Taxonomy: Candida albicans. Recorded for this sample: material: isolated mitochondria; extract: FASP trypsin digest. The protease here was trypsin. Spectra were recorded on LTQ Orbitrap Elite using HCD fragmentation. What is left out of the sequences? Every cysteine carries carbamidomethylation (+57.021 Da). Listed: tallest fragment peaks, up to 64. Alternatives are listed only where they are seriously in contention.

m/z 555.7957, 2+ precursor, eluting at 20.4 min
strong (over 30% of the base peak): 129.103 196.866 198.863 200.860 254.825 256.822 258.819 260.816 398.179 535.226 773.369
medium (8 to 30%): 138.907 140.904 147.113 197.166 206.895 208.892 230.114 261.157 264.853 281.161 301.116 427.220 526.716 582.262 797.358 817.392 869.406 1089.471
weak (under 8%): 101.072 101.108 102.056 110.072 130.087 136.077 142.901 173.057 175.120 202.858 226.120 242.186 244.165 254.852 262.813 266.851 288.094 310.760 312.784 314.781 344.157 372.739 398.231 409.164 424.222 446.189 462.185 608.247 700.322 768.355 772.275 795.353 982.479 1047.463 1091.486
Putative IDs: {"KITTNEYNK": "90%"}
Mods: none
Chemical formula: C48H79N13O17
Mass error: +4.6 ppm
Explained intensity: 15%
Backbone bonds with an ion: 6 of 8
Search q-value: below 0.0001
Observed mass: 1109.577 Da
Order not fixed by the main ion series: T4-E6
Annotation:
m/z 147.11: y1+
m/z 261.16: y2+
m/z 424.22: y3+
m/z 768.36: y6+
m/z 869.41: y7+
m/z 982.48: y8+
m/z 242.19: b2+
m/z 129.10: y1-H2O+
m/z 130.09: y1-NH3+
m/z 101.11: a1+
m/z 102.06: immonium E
m/z 136.08: immonium Y